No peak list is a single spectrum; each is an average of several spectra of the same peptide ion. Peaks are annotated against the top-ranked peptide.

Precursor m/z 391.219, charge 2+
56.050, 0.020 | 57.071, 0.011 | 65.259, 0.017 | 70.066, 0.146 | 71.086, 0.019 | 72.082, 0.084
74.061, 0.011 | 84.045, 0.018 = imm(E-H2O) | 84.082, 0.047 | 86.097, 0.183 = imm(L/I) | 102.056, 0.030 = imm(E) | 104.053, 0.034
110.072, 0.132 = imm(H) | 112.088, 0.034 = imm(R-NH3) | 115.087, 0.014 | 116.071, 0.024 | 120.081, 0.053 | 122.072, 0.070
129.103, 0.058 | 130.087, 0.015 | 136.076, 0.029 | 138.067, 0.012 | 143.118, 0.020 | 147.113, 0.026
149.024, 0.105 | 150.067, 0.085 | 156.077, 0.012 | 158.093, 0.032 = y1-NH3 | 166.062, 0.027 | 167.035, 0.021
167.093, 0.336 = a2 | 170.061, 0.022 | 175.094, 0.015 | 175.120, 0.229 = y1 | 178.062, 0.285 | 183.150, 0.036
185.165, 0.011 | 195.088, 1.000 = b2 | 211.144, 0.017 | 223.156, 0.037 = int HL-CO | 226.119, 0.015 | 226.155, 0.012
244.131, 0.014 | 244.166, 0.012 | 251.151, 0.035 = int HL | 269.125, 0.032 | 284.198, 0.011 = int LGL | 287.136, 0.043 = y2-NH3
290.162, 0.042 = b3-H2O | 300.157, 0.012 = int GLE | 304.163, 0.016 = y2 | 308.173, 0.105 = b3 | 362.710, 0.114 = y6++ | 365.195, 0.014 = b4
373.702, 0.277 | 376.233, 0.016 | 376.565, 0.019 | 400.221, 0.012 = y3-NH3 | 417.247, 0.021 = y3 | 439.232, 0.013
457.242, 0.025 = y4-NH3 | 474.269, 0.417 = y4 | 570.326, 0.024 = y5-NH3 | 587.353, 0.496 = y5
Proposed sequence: GHLGLER
Confidence in the match: 0.99
Other candidates: none close
Mods: none | Formula: C33H56N12O10 | Theoretical neutral mass: 780.4242 Da | Backbone bonds with an ion: 6 of 6

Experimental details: The sample derives from Escherichia coli. Fragmentation method: HCD.